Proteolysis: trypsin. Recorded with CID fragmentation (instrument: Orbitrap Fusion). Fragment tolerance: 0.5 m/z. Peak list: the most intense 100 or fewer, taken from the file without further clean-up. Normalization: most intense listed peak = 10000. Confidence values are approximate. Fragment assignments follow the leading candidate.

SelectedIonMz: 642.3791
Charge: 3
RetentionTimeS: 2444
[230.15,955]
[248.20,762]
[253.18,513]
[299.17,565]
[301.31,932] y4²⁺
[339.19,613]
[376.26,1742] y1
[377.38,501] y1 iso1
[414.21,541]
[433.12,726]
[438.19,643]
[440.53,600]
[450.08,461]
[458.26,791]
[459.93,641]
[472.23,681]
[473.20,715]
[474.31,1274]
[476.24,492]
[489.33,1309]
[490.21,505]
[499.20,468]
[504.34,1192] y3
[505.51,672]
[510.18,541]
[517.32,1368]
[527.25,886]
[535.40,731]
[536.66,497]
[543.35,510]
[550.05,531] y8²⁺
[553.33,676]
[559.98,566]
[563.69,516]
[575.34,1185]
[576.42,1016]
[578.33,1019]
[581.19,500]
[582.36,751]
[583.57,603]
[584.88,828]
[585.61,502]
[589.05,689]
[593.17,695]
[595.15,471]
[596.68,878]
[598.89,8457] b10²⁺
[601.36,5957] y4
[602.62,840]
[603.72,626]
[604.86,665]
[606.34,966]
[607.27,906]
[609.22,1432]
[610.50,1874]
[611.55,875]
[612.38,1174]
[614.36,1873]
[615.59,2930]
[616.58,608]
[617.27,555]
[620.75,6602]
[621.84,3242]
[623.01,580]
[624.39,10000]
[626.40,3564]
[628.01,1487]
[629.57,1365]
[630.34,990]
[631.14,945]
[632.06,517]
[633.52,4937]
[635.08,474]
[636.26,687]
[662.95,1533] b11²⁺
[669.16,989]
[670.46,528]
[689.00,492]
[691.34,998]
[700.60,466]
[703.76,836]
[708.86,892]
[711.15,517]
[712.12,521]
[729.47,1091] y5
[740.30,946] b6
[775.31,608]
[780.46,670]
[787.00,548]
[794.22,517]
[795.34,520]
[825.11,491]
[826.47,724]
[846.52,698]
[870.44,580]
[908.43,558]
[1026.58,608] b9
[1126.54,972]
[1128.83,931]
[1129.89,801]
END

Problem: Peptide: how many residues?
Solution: Residues: 15.

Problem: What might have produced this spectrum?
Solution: [+229.1629]-TAGPIASAQK[+42.0106]QPAGK[+229.1629] (confidence 0.99)